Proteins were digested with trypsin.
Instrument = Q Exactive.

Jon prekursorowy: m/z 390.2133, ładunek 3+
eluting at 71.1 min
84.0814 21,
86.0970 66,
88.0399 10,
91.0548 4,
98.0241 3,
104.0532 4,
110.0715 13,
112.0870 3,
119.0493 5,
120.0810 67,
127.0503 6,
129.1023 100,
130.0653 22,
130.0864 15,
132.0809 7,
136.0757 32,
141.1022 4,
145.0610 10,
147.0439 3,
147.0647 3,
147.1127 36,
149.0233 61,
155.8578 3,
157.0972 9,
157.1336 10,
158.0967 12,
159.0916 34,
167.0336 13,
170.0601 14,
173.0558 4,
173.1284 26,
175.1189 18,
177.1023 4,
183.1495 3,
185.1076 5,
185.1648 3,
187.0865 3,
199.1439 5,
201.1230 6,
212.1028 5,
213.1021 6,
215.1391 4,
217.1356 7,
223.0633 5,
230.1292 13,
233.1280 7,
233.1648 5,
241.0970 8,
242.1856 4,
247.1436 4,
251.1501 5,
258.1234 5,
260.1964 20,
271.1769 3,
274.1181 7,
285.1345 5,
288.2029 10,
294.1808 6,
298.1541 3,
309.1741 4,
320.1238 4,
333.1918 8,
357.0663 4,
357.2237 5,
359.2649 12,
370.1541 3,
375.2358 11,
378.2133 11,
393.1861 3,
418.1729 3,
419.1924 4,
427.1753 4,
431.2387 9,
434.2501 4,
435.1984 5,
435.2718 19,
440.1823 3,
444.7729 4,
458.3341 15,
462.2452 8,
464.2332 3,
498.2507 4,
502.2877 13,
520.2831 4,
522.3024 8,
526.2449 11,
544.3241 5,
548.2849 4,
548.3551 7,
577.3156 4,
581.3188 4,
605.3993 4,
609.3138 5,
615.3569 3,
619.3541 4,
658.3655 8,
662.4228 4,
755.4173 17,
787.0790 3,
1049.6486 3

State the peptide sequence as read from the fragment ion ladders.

With a charge of 3+, the precursor at m/z 390.2133 amounts to 1167.618 Da as a neutral molecule.

The y series goes from the C-terminus, and its starting value is water plus a proton (19.018):
y1 147.1127: +128.0949 = K
y2 294.1808: +147.0681 = F
y3 431.2387: +137.0579 = H
y4 544.3241: +113.0854 = L/I
y5 658.3655: +114.0414 = N
y6 755.4173: +97.0518 = P
Gap between the last y ion and the whole peptide (MH+): 413.21 = an open gap

These singly charged ions give only part of the sequence: {413.21}PNLHFK. I and L are not distinguished.

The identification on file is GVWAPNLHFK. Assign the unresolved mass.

GVWA weighs 413.206, for the gap of 413.21.
Its calculated mass is 1167.619 Da, and the precursor gives 1167.618.

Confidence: 99%
Ions assigned:
147.1127	y1
294.1808	y2
431.2387	y3
544.3241	y4
658.3655	y5
755.4173	y6
378.2133	y6 2+
157.0972	b2
130.0864	y1-NH3
129.1023	a2
462.2452	internal PNLH
609.3138	internal PNLHF
84.0814	imm(K-NH3)
86.0970	imm(L/I)
110.0715	imm(H)
120.0810	imm(F)
159.0916	imm(W)